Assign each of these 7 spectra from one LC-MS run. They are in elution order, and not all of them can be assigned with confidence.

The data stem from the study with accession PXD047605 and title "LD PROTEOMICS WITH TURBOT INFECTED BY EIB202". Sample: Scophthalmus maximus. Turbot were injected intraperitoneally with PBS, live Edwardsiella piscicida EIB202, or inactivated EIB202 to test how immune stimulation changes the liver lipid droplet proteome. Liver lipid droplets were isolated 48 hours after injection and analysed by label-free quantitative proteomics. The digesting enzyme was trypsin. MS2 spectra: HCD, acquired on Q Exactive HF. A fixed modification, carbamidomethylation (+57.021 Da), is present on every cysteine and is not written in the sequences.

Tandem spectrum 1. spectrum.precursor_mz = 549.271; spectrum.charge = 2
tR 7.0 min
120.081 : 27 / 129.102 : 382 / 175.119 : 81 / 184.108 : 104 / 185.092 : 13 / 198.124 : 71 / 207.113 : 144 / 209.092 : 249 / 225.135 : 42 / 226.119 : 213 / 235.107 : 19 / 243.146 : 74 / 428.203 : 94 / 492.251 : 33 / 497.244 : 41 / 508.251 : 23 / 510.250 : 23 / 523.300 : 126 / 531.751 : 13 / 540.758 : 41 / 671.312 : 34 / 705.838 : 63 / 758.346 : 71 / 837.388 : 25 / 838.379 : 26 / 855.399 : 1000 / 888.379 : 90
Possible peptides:
1) NKPSYFADR (0.99)
PTMs: none | Molecular formula: C49H72N14O15
Peak annotations:
- y7, 855.40
- b2-NH3, 226.12
- y7++, 428.20
- y1, 175.12
- b2, 243.15
- y6, 758.35
- b2-H2O, 225.14
- precursor-NH3++, 540.76
- y5, 671.31
- y8++, 492.25
- Imm-F, 120.08
- y7-NH3, 838.38
- y7-H2O, 837.39
- y4, 508.25
- internal PS, 185.09

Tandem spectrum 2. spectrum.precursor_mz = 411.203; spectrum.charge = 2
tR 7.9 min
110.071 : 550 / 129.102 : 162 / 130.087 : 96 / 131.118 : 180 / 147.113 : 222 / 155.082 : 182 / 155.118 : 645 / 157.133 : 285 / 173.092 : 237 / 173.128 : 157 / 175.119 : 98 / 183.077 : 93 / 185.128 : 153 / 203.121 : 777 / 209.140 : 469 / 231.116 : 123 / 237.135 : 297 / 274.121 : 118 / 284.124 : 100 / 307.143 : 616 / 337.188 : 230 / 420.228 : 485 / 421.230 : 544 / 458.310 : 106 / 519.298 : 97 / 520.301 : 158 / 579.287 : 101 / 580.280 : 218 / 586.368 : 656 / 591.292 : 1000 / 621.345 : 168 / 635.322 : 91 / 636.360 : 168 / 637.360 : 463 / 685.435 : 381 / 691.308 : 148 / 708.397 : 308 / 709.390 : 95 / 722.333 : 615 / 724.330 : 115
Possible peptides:
1) VMGNLCK (0.90)
PTMs: only the fixed ones | Molecular formula: C33H60N10O10S2
Peak annotations:
- y5, 591.29
- a2, 203.12
- y2, 307.14
- y6, 722.33
- y3, 420.23
- y1, 147.11
- y1-H2O, 129.10
- b2, 231.12
- y1-NH3, 130.09

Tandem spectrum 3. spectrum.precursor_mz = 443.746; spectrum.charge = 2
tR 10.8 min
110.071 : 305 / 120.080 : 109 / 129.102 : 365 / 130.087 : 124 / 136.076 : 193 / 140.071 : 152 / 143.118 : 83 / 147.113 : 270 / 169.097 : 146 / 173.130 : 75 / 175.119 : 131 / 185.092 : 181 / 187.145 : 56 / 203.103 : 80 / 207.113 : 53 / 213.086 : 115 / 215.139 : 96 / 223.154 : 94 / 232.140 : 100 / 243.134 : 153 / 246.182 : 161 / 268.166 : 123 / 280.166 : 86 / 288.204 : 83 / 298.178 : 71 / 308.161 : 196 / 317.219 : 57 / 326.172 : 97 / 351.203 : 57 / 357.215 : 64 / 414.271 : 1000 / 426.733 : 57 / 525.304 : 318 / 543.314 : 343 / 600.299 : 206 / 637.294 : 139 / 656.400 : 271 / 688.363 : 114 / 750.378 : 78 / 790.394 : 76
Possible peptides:
1) ETIEPAVK (0.99)
PTMs: none | Molecular formula: C39H67N9O14
Peak annotations:
- y4, 414.27
- y1-H2O, 129.10
- y5, 543.31
- y5-H2O, 525.30
- y6, 656.40
- y1, 147.11
- y2, 246.18
- internal IE, 243.13
- internal PA, 169.10
- y1-NH3, 130.09
- internal PAV, 268.17
- b2-H2O, 213.09
- b3-H2O, 326.17
- internal TI, 215.14
- a2, 203.10
- y3, 317.22
- internal TI-CO, 187.15

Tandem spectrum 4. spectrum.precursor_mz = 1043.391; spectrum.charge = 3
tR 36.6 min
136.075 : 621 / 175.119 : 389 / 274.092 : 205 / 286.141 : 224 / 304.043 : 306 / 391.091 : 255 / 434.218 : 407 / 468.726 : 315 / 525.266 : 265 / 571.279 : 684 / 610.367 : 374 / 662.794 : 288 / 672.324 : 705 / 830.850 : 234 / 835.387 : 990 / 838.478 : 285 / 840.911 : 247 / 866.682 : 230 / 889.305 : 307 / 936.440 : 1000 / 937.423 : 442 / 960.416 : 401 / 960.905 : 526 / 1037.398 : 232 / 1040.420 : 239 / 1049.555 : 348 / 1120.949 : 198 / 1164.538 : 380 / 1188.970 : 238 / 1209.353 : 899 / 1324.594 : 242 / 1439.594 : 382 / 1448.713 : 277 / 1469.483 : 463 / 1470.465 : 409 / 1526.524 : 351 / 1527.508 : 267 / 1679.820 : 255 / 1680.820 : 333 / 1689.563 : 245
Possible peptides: no confident match

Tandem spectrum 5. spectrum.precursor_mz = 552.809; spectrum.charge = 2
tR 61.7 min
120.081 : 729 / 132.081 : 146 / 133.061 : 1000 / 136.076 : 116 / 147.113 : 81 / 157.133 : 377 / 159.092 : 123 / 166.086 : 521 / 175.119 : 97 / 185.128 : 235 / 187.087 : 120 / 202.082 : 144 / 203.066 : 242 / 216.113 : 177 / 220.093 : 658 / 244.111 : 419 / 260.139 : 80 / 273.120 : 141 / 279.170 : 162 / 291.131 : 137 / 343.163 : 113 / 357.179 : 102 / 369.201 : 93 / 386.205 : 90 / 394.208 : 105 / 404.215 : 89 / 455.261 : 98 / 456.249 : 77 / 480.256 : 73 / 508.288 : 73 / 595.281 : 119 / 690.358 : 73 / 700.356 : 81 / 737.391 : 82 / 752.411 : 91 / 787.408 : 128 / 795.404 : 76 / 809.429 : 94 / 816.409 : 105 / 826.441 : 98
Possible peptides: no reliable match

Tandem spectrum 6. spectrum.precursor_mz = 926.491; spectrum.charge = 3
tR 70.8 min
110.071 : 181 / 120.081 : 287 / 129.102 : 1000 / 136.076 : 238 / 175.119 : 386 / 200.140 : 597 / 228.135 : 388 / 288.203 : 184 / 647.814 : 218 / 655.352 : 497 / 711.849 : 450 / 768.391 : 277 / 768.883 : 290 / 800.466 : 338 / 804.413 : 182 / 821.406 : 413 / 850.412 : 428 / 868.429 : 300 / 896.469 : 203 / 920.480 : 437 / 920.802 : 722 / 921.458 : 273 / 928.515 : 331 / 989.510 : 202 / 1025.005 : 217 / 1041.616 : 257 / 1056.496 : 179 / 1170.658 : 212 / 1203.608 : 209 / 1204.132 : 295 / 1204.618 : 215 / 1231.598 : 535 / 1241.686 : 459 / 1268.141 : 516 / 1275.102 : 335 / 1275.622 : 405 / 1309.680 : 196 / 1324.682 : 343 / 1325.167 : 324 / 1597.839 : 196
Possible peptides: no peptide assigned

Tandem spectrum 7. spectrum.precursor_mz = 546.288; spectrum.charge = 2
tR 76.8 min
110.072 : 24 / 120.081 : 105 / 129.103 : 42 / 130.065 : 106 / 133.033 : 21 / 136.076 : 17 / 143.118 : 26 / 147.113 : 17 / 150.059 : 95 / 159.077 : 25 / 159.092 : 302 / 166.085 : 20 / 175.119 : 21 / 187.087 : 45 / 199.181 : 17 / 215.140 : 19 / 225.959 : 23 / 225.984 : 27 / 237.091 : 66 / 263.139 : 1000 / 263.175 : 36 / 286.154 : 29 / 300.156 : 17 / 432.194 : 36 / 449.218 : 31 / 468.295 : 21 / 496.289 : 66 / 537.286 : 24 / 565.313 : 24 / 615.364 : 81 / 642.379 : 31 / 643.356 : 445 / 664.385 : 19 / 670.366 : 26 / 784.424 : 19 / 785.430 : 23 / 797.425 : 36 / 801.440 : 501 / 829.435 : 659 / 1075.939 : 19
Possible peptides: unknown